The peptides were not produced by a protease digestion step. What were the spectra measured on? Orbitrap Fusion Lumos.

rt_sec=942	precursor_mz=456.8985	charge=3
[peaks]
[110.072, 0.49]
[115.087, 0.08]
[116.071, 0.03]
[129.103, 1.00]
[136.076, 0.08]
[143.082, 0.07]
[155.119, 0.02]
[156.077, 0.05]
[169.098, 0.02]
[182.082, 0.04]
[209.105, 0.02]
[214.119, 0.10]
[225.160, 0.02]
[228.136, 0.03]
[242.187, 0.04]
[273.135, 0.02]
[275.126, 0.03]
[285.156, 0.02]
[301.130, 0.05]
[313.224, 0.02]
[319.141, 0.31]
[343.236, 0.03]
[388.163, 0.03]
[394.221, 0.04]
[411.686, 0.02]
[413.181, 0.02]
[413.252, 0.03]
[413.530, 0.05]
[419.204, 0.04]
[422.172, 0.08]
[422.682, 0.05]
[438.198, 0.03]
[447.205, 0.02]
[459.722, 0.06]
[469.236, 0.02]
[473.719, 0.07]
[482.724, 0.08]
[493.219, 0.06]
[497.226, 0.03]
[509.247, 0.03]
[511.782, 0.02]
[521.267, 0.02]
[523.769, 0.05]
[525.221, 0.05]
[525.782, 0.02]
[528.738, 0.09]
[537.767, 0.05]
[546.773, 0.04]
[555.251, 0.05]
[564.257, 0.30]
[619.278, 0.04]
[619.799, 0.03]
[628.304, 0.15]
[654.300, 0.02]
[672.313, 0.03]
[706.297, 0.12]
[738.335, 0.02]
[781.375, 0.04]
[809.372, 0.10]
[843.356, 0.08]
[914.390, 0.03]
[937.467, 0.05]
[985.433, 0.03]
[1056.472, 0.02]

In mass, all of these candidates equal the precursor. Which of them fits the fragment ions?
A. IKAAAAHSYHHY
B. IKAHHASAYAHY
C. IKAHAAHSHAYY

The answer is A.

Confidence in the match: 99%
Fragment ions: 110.072 imm. H, 115.087 internal AA-CO, 136.076 imm. Y, 143.082 internal AA, 182.082 y1, 209.105 internal AH, 214.119 internal AAA, 225.160 b2-NH3, 242.187 b2, 275.126 internal HH, 285.156 internal AAAA, 301.130 y2-H2O, 313.224 b3, 319.141 y2, 388.163 internal HSY, 413.181 y6-H2O++, 419.204 y11+++, 493.219 y8++, 525.221 internal HSYH, 525.782 b10++, 528.738 y9++, 555.251 y10-H2O++, 564.257 y10++, 628.304 y11++, 706.297 y5, 843.356 y6, 914.390 y7, 985.433 y8, 1056.472 y9